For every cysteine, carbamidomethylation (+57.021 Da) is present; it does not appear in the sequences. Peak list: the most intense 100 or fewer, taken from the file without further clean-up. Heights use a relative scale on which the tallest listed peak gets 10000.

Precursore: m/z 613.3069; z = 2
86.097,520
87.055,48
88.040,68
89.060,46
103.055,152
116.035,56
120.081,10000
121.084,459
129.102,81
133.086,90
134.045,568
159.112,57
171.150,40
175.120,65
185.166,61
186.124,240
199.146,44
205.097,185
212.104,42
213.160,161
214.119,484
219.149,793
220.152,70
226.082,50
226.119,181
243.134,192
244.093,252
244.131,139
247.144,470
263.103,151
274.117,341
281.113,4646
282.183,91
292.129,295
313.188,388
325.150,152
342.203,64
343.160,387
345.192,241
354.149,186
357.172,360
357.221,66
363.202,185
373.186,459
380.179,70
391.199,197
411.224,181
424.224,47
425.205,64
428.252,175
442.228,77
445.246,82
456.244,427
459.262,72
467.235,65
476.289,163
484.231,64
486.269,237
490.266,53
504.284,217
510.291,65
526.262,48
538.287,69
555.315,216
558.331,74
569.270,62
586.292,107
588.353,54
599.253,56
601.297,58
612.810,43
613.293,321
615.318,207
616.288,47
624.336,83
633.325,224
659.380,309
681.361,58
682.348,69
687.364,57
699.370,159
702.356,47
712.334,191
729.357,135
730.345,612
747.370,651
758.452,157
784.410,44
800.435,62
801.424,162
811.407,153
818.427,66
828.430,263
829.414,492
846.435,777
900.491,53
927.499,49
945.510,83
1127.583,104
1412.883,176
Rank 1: FGSVLENVVFD - 99%
Modifications: none
Calculated monoisotopic mass: 1224.6027 Da
Backbone bonds with an ion: 9 of 10
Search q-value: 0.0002
Residues the ladder does not order: F1-G2
Matched peaks: 86.097 [imm. L/I], 87.055 [imm. N], 88.040 [imm. D], 116.035 [y1-H2O], 120.081 [imm. F], 121.084 [imm. F 13C], 134.045 [y1], 171.150 [internal-VV-CO], 185.166 [internal-VL-CO], 186.124 [internal-NV-CO], 199.146 [internal-VV], 205.097 [b2], 213.160 [internal-VL], 214.119 [internal-NV], 219.149 [internal-VF-CO], 220.152 [internal-VF-CO 13C], 226.082 [internal-EN-H2O], 226.119 [internal-GSV-H2O], 243.134 [internal-LE], 244.093 [internal-EN], 244.131 [internal-GSV], 247.144 [internal-VF], 263.103 [y2-H2O], 274.117 [b3-H2O], 281.113 [y2], 292.129 [b3], 313.188 [internal-NVV], 325.150 [internal-ENV-H2O], 342.203 [internal-VLE], 343.160 [internal-ENV], 363.202 [a4], 373.186 [b4-H2O], 380.179 [y3], 391.199 [b4], 442.228 [internal-ENVV], 456.244 [internal-VLEN], 476.289 [a5], 486.269 [b5-H2O], 504.284 [b5], 615.318 [b6-H2O], 633.325 [b6], 729.357 [b7-H2O], 730.345 [b7-NH3], 747.370 [b7], 828.430 [b8-H2O], 829.414 [b8-NH3], 846.435 [b8], 927.499 [b9-H2O], 945.510 [b9]

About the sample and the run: organism=Verticillium dahliae JR2. Protease used: trypsin. Acquired on Q Exactive HF. These are deconvoluted peaks, so an ion of higher charge, the precursor included, can appear at its 1+ m/z.